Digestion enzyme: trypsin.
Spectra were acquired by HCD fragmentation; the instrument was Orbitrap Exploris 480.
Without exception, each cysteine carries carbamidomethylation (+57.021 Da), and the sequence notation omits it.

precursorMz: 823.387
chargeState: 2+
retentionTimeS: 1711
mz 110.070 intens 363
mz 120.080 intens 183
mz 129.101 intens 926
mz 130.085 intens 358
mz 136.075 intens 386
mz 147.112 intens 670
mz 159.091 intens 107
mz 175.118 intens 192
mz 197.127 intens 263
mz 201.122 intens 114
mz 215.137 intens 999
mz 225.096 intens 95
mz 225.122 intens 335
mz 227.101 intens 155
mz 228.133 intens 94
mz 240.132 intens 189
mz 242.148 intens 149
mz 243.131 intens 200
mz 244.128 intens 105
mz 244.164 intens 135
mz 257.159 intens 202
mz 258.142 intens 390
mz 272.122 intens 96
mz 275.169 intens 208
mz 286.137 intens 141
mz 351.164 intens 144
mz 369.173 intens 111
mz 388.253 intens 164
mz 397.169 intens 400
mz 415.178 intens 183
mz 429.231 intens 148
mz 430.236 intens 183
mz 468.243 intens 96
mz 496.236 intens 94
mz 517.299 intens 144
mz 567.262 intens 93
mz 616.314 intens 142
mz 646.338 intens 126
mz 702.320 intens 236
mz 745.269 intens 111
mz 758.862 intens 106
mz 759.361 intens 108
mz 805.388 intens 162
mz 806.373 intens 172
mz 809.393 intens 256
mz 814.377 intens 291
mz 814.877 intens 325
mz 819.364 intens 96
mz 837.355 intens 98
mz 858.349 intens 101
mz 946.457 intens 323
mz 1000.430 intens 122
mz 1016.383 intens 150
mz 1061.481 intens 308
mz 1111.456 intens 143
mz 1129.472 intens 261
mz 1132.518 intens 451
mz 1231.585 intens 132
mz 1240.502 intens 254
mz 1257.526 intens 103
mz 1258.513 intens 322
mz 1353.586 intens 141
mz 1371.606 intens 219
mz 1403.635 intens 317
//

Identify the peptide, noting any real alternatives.
ELGDVADHYEELQK (prob. 99%)

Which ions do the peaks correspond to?
H immonium (110.070) | y1-H2O (129.101) | y1-NH3 (130.085) | Y immonium (136.075) | y1 (147.112) | a2 (215.137) | b2-H2O (225.122) | LQ internal (242.148) | b2 (243.131) | y2-H2O (257.159) | y2-NH3 (258.142) | GDV internal (272.122) | y2 (275.169) | LGD internal (286.137) | y3 (388.253) | b4-H2O (397.169) | b4 (415.178) | b5-H2O (496.236) | y4 (517.299) | y5 (646.338) | y12²⁺ (702.320) | y13²⁺ (758.862) | y13²⁺ 13C (759.361) | y6 (809.393) | prec-H2O²⁺ (814.377) | prec-NH3²⁺ (814.877) | b8-H2O (819.364) | y7 (946.457) | b9 (1000.430) | y8 (1061.481) | b10-H2O (1111.456) | b10 (1129.472) | y9 (1132.518) | y10 (1231.585) | b11-H2O (1240.502) | b11 (1258.513) | b12-H2O (1353.586) | b12 (1371.606) | y12 (1403.635)

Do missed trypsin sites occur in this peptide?
None were missed.